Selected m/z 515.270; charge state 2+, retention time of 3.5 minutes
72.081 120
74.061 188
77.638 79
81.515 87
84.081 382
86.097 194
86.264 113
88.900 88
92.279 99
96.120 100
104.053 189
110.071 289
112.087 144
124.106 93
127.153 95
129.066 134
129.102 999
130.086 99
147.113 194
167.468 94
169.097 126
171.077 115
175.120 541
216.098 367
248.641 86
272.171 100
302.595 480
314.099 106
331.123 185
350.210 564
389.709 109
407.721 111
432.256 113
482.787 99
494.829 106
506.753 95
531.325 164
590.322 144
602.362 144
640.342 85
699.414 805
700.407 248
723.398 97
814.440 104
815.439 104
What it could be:
  TNDPAVKER (almost certain, 99%)
PTMs: none; Formula: C42H72N14O16; Calculated monoisotopic mass: 1028.5251 Da; Intensity explained: 49%; Bonds covered: 6 of 8; From protein: 5-methyltetrahydropteroyltriglutamate--homocysteine S-methyltransferase (ASPBRDRAFT_31046, A0A1L9UI03); Position in protein: 404-412; Precursor neutral mass: 1028.525 Da; Order taken from the database: T1-N2, K7-E8
Explained peaks: 699.414 -> y6 | 350.210 -> y6^2 | 175.120 -> y1 | 84.081 -> imm. K-NH3 | 216.098 -> b2 | 74.061 -> a1 | 331.123 -> b3 | 531.325 -> y4 | 602.362 -> y5 | 112.087 -> imm. R-NH3 | 169.097 -> int(PA) | 72.081 -> imm. V | 432.256 -> y3 | 407.721 -> y7^2 | 314.099 -> b3-NH3 | 815.439 -> y7+i | 814.440 -> y7 | 506.753 -> prec-NH3^2

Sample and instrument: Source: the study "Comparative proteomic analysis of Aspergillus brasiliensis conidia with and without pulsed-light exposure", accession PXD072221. The sample is from Aspergillus brasiliensis CBS 101740. Conditions of this sample: strain: CBS 101740; material: conidia; treatment: untreated control; dose: 0 J/cm2. The enzyme used for digestion was trypsin. Instrument of acquisition: Q Exactive HF.